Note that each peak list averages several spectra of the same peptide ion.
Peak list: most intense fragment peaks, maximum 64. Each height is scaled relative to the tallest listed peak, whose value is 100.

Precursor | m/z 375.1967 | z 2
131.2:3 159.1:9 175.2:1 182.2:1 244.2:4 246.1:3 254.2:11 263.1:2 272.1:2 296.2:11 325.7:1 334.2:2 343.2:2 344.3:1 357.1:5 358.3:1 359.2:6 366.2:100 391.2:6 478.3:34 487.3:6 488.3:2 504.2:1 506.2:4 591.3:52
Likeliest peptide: GTISM(+15.99)PK
Estimated probability: 99%
Could also be: none in contention
Mods: oxidation on M5
Chemical formula: C31H56N8O11S
Calculated mass: 748.3789 Da
Share of listed intensity explained: 87%
Bond coverage: 4 of 6
Peak identities:
ion	m/z
y(3)	391.2
y(4)	478.3
y(5)	591.3
y(5)++	296.2
b(2)	159.1
b(4)	359.2
b(5)	506.2
b(3)-H2O	254.2
a(2)	131.2
precursor-H2O++	366.2

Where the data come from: Organism: Schizosaccharomyces pombe. Fragmented by CID. Expect fragment mass errors of up to 0.5 m/z.